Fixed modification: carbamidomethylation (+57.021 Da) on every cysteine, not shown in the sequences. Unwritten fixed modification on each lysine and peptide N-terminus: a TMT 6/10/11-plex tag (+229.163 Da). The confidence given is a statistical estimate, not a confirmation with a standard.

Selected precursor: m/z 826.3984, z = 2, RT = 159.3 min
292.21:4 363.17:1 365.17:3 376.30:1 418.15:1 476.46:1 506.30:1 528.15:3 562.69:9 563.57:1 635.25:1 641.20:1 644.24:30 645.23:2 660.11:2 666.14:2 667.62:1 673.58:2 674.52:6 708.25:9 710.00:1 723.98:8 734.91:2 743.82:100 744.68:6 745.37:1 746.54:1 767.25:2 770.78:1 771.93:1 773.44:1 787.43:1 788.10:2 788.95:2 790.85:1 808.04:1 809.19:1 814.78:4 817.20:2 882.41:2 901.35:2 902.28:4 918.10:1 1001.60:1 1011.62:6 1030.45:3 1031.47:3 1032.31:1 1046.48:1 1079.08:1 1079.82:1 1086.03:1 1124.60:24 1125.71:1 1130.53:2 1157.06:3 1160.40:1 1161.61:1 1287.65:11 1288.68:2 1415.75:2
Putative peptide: GMTFTDELYQAF [0.99]
Modified residues: only the fixed ones
Theoretical neutral mass: 1650.7802 Da
Intensity explained: 18%
Cleavages seen: 4 of 11
Source protein: phenylalanine--tRNA ligase (PAPYR_881, A0ABQ8UT16)
Organism: Paratrimastix pyriformis
Observed mass: 1650.782 Da
Residues the ladder does not order: G1-E7, A11-F12
Labelled peaks: 365.17: y3 | 528.15: y4 | 1011.62: b7 | 1124.60: b8 | 1287.65: b9 | 1415.75: b10 | 1125.71: b8 isotope | 1288.68: b9 isotope

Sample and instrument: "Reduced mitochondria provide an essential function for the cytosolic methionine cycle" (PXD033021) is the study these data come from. Sample from Paratrimastix pyriformis. Experimental condition: material: cells; tmt channels: differential centrifugation subcellular fractions (LOPIT). Digestion protease: trypsin. Setup: Orbitrap Fusion, CID. Fragment tolerance: 0.5 m/z.